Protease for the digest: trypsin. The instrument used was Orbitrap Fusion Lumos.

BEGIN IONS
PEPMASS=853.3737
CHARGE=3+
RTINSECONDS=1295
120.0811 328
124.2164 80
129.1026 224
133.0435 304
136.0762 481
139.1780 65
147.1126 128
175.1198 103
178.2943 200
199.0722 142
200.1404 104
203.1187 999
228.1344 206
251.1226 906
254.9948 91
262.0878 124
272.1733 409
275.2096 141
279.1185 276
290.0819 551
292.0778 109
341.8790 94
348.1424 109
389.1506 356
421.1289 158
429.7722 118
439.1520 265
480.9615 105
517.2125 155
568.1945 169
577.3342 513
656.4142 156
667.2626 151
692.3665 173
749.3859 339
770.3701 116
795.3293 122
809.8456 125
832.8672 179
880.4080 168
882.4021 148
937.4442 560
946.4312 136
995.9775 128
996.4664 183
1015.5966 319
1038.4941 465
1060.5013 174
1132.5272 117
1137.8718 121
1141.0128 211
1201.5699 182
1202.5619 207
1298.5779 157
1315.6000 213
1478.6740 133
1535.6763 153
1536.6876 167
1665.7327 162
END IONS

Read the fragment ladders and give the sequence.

The uncharged mass of the precursor at m/z 853.3737 (3+) is 2557.099 Da.

Take water plus a proton (19.018) as the start and read the y series from the C-terminus:
y1 147.1126: +128.0948 = K
y2 275.2096: +128.0970 = K
y? 577.3342: +302.1246 = a gap of unknown composition
y? 692.3665: +115.0323 = maybe D
y? 749.3859: +57.0194 = G
y? 880.4080: +131.0221 = M
y? 937.4442: +57.0362 = G
y? 1038.4941: +101.0499 = T
y? 1201.5699: +163.0758 = Y
y? 1315.6000: +114.0301 = N
y? 1478.6740: +163.0740 = Y
y? 1535.6763: +57.0023 = G
From the final y ion to the full peptide (MH+): 1022.43 = a gap of unknown composition

b series, N-terminal residue first, counted from a proton (1.007):
b2 279.1185: +278.1112 = a gap that may be F + M (this step gives no order)
b3 439.1520: +160.0335 = C(+57.02)
b4 568.1945: +129.0425 = E
b5 667.2626: +99.0681 = V
b6 795.3293: +128.0667 = Q

The complement of y 1535.6763 lies 228.11 from b 795.3293: a gap that may be D + L/I, or E + V, or M + P (this step gives no order)

These singly charged ions give only part of the sequence: {278.1112}C[+57.0215]EVQ{228.11}GYNYTGMG{115.0323}{302.1246}KK.

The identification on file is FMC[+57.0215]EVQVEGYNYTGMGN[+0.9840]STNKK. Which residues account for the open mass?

- FM: calculated 278.109, observed 278.1112
- VE: calculated 228.111, observed 228.11
- N[+0.9840]: calculated 115.027, observed 115.0323
- STN: calculated 302.123, observed 302.1246
Total: 2557.092 Da calculated, 2557.099 Da from the precursor.

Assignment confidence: good, 90%
Alternatives: FMC[+57.0215]EVQVEGYNYTGMGNSTN[+0.9840]KK [speculative, 5%]
Explained peaks under the best match:
147.1126	y1
275.2096	y2
577.3342	y5
692.3665	y6
749.3859	y7
880.4080	y8
937.4442	y9
1038.4941	y10
1201.5699	y11
1315.6000	y12
1478.6740	y13
1535.6763	y14
832.8672	y15++
882.4021	y16++
946.4312	y17++
995.9775	y18++
1060.5013	y19++
279.1185	b2
439.1520	b3
568.1945	b4
667.2626	b5
795.3293	b6
129.1026	y1-H2O
1298.5779	y12-NH3
421.1289	b3-H2O
251.1226	a2
200.1404	internal VQ-CO
228.1344	internal VQ
262.0878	internal C[+57.0215]E-CO
290.0819	internal C[+57.0215]E
292.0778	internal MC[+57.0215]
389.1506	internal C[+57.0215]EV
517.2125	internal C[+57.0215]EVQ
120.0811	immonium F
133.0435	immonium C(cam)
136.0762	immonium Y
1536.6876	y14 isotope